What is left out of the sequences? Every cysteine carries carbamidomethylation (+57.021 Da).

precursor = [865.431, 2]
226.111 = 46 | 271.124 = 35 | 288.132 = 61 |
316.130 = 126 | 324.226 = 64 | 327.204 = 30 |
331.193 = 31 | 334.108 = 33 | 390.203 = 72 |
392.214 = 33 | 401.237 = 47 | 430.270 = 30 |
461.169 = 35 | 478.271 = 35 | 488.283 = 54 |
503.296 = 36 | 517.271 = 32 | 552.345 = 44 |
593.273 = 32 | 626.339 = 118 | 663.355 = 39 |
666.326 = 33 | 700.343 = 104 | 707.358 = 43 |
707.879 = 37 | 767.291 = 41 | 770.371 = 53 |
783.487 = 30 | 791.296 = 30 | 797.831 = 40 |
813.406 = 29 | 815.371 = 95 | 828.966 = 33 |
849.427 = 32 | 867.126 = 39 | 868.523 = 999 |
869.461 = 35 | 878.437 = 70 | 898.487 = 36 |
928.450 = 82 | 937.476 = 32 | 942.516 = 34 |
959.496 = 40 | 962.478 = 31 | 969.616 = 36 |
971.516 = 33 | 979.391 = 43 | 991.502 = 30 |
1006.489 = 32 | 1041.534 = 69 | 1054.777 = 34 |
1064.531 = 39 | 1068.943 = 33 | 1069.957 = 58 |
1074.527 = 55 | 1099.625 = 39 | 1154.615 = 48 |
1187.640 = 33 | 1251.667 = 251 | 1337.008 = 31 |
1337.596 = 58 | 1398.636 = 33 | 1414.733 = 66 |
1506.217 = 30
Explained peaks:
1251.667 → y10
316.130 → b2
626.339 → y10^2
700.343 → y5
815.371 → y6
928.450 → y7
390.203 → y3
1041.534 → y8
1414.733 → y11
324.226 → PLL internal
288.132 → a2
1154.615 → y9
707.879 → y11^2
ID: EWYPLLLDYFQSR (prob. 0.99)
Calculated mass: 1728.8512 Da; Share of listed intensity explained: 29%; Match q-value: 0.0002; Precursor neutral mass: 1728.847 Da; Stretches of unproven order: E1-W2, Y9-F10, Q11-R13

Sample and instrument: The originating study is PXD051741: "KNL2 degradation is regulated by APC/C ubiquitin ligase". Sample source (organism): Arabidopsis thaliana. Sample details: extract: IgG bead affinity purification, in-gel tryptic digest. Proteins were cut into peptides with trypsin. Measured on maXis.